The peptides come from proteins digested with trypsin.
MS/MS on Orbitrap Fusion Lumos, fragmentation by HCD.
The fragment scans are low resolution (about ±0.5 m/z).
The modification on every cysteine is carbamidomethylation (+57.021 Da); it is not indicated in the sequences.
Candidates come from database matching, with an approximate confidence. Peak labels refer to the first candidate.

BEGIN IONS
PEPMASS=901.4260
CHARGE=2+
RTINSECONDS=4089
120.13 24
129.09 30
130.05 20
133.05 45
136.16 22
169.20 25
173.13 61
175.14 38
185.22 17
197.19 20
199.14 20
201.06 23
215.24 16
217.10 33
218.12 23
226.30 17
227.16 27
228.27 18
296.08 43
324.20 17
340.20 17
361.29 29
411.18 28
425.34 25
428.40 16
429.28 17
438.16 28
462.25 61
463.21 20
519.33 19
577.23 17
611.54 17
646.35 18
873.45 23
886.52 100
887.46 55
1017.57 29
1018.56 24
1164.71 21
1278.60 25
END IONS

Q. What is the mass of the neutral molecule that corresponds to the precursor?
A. It is 1800.837 Da, since (m/z − 1.00728) × 2 gives that value.

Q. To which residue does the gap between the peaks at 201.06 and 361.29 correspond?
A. It works out to 160.23, which fits cysteine (C) with carbamidomethylation (residue mass 160.03).

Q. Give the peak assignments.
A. F immonium at 120.13 | Y immonium at 136.16 | a2 at 173.13 | y1 at 175.14 | b2 at 201.06 | b3 at 361.29 | y3 at 462.25 | y3 13C at 463.21 | y4 at 577.23 | y7 at 886.52 | y7 13C at 887.46 | y8 at 1017.57 | y8 13C at 1018.56 | y9 at 1164.71 | y10 at 1278.60

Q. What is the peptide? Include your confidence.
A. TVCYNFMPVLDWTR
Assignment confidence: 99%
Other candidates: -

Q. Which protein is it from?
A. Mannonate dehydratase (uxuA, Q8XEG9), residues 99 to 112.